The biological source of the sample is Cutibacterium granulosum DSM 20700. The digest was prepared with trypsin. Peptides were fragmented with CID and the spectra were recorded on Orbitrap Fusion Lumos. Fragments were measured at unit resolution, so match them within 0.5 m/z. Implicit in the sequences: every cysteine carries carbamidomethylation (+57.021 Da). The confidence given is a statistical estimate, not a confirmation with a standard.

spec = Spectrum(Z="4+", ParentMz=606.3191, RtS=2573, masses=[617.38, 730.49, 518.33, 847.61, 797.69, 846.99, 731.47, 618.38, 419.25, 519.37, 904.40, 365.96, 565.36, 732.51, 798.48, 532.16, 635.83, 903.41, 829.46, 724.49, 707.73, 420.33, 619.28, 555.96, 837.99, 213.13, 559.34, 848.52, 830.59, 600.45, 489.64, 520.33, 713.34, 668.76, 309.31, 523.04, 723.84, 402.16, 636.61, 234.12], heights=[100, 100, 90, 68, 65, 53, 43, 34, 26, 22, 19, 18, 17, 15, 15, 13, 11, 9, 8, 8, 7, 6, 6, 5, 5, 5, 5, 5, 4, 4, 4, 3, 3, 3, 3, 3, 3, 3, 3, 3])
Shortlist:
- HKPQYAPHVDTGDFVIVVNASK: 90%
Modified residues: none | Explained intensity: 78% | Backbone bonds with an ion: 6 of 21 | Protein: Large ribosomal subunit protein uL13 (rplM, U1G9I8) | Location: 40-61 | Precursor neutral mass: 2421.247 Da | Residues whose order the peaks leave open: H1-F14, N19-A20, S21-K22
Fragment ions: 234.12 = y2, 309.31 = y6^2, 365.96 = y7^2, 402.16 = y4-NH3, 419.25 = y4, 420.33 = y4 M+1, 518.33 = y5, 519.37 = y5 M+1, 532.16 = b14^3, 565.36 = b15^3, 600.45 = y6-NH3, 617.38 = y6, 618.38 = y6 M+1, 635.83 = b17^3, 730.49 = y7, 731.47 = y7 M+1, 797.69 = b14^2, 829.46 = y8, 830.59 = y8 M+1, 837.99 = b15-H2O^2, 846.99 = b15^2, 903.41 = b16^2